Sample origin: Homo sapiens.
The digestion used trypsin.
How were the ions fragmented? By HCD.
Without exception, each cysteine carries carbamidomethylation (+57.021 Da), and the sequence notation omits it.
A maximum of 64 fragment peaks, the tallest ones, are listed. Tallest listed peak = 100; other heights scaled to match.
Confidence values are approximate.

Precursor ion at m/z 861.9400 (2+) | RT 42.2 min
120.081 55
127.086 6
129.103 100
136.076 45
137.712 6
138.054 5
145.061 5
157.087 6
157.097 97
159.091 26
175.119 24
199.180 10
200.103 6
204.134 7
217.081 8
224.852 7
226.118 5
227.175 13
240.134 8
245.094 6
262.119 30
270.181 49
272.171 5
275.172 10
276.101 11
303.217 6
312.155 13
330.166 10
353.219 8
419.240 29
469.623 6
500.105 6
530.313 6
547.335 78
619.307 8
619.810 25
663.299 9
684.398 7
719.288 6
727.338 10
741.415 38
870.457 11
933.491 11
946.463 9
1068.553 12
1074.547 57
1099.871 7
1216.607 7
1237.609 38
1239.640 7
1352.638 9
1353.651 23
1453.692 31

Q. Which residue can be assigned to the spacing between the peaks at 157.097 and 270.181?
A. The difference is 113.084, which corresponds to leucine or isoleucine (L/I), residue mass 113.084.

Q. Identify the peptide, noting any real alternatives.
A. [Carbamyl]-ILTDYGFEGHPFRK
Assignment confidence: 90%
Other possibilities: none

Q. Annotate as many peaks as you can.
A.
303.217  y2+
547.335  y4+
684.398  y5+
741.415  y6+
870.457  y7+
1074.547  y9+
1237.609  y10+
619.307  y10++
1352.638  y11+
1453.692  y12+
727.338  y12++
157.097  b1+
270.181  b2+
530.313  y4-NH3+
353.219  b3-H2O+
129.103  a1+
217.081  internal TD
312.155  internal LTD-H2O
330.166  internal LTD
120.081  immonium F
136.076  immonium Y

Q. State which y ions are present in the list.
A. y2, y4, y5, y6, y7, y9, y10, y11 and y12.

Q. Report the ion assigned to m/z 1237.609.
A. The ion at m/z 1237.609 is y10+, corresponding to the last 10 residues (YGFEGHPFRK), charge 1+.